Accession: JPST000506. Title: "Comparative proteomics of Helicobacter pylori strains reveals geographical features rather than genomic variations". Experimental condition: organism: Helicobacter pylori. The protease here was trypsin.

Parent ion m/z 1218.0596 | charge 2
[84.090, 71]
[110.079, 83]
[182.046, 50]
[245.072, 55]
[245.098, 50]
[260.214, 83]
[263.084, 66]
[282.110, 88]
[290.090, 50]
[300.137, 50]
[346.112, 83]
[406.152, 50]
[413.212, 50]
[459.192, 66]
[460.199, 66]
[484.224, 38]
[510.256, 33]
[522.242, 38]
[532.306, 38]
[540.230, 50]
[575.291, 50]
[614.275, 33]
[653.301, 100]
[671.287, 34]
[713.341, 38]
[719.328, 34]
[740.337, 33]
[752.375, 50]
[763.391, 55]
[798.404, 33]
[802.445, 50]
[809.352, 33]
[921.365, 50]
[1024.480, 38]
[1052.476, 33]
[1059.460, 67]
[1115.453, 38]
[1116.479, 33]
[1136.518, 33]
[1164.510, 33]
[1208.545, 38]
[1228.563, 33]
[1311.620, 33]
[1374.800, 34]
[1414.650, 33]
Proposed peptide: DM[Oxidation]TIVHLC[Carbamidomethyl]EIFEEINEDALK
Confidence: 90%
Not ruled out: none
Mods: oxidation on M2 and carbamidomethylation on C8
Theoretical neutral mass: 2434.1396 Da
Mass error: -14.4 ppm
Share of listed intensity explained: 19%
Backbone bonds with an ion: 5 of 19
Measured neutral mass: 2434.105 Da
Residues whose order the peaks leave open: D1-H6, L7-E9, F11-E13, I14-N15, E16-K20
Fragment annotation:
mz,ion
575.291,y5
802.445,y7
713.341,b6
1115.453,b9
1228.563,b10
346.112,b3-H2O
459.192,b4-H2O
1311.620,b11-CH4SO
1136.518,b19-NH3++